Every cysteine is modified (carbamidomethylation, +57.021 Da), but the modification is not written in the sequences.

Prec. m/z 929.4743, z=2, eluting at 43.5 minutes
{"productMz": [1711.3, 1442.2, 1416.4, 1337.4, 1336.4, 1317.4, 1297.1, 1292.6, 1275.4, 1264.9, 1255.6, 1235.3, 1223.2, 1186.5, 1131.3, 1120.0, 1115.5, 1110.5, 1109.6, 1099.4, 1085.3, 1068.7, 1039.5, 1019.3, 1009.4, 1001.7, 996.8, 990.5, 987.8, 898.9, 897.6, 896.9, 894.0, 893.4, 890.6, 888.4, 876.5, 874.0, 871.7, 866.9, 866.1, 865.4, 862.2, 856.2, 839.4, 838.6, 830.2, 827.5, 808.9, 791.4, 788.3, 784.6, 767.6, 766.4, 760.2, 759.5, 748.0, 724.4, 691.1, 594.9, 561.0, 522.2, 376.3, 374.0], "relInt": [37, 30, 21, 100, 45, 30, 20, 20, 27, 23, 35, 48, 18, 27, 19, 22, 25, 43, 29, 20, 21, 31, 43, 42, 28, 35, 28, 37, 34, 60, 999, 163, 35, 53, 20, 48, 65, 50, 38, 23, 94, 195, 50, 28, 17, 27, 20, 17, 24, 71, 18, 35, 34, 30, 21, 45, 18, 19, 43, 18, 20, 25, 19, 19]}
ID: YLSLM[Oxidation]EDKNLLLM[Oxidation]DK [90%]
Elemental formula: C81H136N18O27S2 | Monoisotopic mass: 1856.9264 Da | Error: +4.1 ppm | Cleavages seen: 5 of 14 | Source protein: Ryanodine receptor 2 (Ryr2, E9Q401) | Order not shown by the fragments: Y1-L2, S3-D7, L12-K15
Interpreted peaks: 522.2 = y4+, 862.2 = y7+, 990.5 = y8+, 791.4 = y13++, 1110.5 = b9+, 1336.4 = b11+

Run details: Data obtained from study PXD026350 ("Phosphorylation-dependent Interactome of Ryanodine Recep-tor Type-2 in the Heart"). The material is from Mus musculus. Sample conditions: material: heart ventricle lysate. Digestion: trypsin. MS instrument: LTQ Orbitrap Discovery | fragmentation: CID. Fragments were measured at unit resolution, so match them within 0.5 m/z.